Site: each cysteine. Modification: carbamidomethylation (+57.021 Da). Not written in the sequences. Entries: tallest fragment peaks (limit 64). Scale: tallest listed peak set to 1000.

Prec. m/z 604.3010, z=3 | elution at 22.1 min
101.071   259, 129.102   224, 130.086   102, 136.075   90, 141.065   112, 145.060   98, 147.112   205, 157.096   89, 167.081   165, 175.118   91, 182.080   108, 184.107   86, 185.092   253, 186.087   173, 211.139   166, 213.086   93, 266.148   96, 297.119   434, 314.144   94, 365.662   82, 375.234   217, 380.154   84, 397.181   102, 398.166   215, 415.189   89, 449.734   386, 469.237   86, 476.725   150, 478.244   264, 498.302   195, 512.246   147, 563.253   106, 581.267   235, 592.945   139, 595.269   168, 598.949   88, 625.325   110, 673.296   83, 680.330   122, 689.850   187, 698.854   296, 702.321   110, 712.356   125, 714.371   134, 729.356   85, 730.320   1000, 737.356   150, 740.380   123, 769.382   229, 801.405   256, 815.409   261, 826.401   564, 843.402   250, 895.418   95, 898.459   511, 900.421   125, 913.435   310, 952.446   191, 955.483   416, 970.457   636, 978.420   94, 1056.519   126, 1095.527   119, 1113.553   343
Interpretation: QGQTPSVGTGPSTDHTLK (99%)
Modifications: none
Theoretical neutral mass: 1809.8857 Da
Precursor mass error: -2.5 ppm
Intensity explained: 54%
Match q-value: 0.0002
Source protein: MAM and LDL-receptor class A domain-containing protein 2-like (LOC116297172, A0A6P8I808)
Protein positions: 7687-7704
Peaks accounted for: 101.07 is a1; 129.10 is y1-H2O; 130.09 is y1-NH3; 147.11 is y1; 157.10 is int. VG; 167.08 is int. PS-H2O; 185.09 is int. PS; 186.09 is b2; 297.12 is b3-NH3; 314.14 is b3; 397.18 is b4-H2O; 398.17 is b4-NH3; 415.19 is b4; 449.73 is y8 2+; 469.24 is y9-H2O 2+; 478.24 is y9 2+; 498.30 is y4; 512.25 is b5; 581.27 is b6-H2O; 680.33 is b7-H2O; 689.85 is y14-H2O 2+; 698.85 is y14 2+; 714.37 is y6; 737.36 is b8-H2O; 740.38 is y15-H2O 2+; 801.41 is y7; 895.42 is b10-H2O; 898.46 is y8; 913.44 is b10; 955.48 is y9; 1056.52 is y10; 1095.53 is y11-H2O; 1113.55 is y11

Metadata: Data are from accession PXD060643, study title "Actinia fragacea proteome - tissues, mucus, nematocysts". Source species: Actinia fragacea. Conditions of this sample: material: nematocysts; extract: SDT buffer protein extract, trypsin digest. Digestion protease: trypsin. Acquired on Q Exactive HF.